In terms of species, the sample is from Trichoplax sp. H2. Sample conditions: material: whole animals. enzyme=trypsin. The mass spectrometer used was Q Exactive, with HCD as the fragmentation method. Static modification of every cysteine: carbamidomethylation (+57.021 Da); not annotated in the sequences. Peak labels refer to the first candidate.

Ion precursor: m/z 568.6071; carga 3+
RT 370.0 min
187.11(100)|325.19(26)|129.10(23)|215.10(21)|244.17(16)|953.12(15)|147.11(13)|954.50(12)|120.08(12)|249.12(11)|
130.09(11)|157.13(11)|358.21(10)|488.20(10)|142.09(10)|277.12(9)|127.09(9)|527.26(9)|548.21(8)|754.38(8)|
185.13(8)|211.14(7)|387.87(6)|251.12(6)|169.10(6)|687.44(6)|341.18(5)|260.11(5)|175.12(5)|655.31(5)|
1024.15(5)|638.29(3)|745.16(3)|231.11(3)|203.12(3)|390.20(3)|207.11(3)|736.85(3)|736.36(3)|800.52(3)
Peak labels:
187.11  a2
129.10  y1-H2O
215.10  b2
147.11  y1
954.50  y8
120.08  imm. F
249.12  EF-CO internal
130.09  y1-NH3
277.12  EF internal
527.26  y4
754.38  y6
260.11  MQ internal
655.31  y5
638.29  y5-NH3
390.20  y3
736.85  y12-NH3++
736.36  y12-H2O++
Proposed peptides:
1. DVEFMQSLVQHQDK (prob. 99%)
PTMs: none
Error: +0.6 ppm
Explained intensity: 58%
Cleavages seen: 7 of 13
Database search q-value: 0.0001
From protein: Importin subunit alpha (TRIADDRAFT_56212, B3RXH6)
Position in protein: 472-485
Neutral mass: 1702.799 Da